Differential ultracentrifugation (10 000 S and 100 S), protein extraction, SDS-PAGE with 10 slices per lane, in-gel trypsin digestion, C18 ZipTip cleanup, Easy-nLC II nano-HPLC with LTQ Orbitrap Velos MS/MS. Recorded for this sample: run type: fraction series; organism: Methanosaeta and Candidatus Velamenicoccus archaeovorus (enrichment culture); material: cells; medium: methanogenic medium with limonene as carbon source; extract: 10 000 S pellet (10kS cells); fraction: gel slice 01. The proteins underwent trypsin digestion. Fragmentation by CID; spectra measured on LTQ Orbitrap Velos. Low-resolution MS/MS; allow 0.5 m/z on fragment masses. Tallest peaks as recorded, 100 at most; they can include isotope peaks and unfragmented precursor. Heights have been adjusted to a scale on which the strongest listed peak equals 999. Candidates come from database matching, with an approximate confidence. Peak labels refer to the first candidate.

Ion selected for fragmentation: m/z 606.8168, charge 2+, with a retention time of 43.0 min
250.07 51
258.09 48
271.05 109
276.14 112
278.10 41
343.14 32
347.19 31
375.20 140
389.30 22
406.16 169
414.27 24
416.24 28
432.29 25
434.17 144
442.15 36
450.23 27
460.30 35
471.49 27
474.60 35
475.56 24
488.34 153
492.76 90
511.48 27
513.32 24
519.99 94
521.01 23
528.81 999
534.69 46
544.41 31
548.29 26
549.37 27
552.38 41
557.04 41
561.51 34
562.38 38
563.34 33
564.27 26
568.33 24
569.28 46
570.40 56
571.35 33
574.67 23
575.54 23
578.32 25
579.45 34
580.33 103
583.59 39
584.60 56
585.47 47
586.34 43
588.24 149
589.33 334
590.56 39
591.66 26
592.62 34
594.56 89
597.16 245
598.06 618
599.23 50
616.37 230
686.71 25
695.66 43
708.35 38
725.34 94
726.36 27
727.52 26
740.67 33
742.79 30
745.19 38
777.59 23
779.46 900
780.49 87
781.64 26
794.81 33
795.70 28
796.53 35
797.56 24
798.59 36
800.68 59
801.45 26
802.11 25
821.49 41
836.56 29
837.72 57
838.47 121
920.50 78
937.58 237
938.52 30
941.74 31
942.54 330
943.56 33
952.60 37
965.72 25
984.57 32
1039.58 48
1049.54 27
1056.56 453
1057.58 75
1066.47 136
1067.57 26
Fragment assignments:
  276.14 y2
  375.20 y3
  488.34 y4
  616.37 y5
  779.46 y6
  942.54 y7
  1056.56 y8
  528.81 y8^2+
  271.05 b3
  434.17 b4
  597.16 b5
  725.34 b6
  838.47 b7
  937.58 b8
  1066.47 b9
  519.99 y8-H2O^2+
  416.24 b4-H2O
  580.33 b5-NH3
  708.35 b6-NH3
  821.49 b7-NH3
  920.50 b8-NH3
  1049.54 b9-NH3
  406.16 a4
  598.06 prec-H2O^2+
  726.36 b6 M+1
  780.49 y6 M+1
  938.52 b8 M+1
  943.56 y7 M+1
  1057.58 y8 M+1
  1067.57 b9 M+1
Top candidate: GVNYYQLVEK
Chance of being right: 0.99
Also possible: none close
Modified residues: none
Molecular formula: C56H85N13O17
Monoisotopic mass: 1211.6186 Da
Bonds covered: 8 of 9
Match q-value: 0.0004
Observed mass: 1211.619 Da